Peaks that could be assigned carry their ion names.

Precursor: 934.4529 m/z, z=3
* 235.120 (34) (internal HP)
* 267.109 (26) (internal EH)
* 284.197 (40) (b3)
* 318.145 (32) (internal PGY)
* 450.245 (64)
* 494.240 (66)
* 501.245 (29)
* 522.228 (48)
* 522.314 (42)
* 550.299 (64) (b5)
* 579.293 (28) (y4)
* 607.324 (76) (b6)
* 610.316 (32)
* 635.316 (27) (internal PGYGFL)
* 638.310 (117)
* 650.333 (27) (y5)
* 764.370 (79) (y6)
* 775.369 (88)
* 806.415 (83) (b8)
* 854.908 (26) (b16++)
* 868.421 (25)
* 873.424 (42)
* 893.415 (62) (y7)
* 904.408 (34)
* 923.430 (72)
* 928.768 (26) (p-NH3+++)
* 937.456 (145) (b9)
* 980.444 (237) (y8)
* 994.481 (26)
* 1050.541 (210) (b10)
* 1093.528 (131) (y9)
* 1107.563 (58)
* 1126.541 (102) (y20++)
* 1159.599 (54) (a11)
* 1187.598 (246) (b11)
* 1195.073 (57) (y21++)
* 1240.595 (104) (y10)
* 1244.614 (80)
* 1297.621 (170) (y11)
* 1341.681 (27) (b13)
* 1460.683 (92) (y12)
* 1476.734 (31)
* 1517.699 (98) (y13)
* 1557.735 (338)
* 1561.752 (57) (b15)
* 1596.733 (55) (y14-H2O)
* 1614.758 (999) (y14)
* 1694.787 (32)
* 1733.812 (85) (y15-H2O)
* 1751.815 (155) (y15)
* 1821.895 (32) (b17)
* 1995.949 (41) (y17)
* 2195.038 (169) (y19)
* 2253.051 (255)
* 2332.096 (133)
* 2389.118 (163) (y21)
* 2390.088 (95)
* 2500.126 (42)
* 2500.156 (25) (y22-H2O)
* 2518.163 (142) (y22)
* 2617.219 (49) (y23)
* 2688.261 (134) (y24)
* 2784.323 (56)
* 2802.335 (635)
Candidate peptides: {"IAVEHGAQMIHPGYGFLSENAE[Carbamidomethyl]FAR": "30%"}
Measured neutral mass: 2800.337 Da

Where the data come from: This one is from Sordaria macrospora. Sample details: material: mycelium; medium: Sordaria Westergaard's medium with 50 nM biotin and 40 mg/L arginine; time: 4 days growth; treatment: biotin boost 10 µM, 30 min; extract: biotin affinity purification (Strep-Tactin). Digested with trypsin. Instrument for these spectra: Q Exactive HF. Where isotope peaks gave a fragment's charge, it was converted to its singly charged m/z.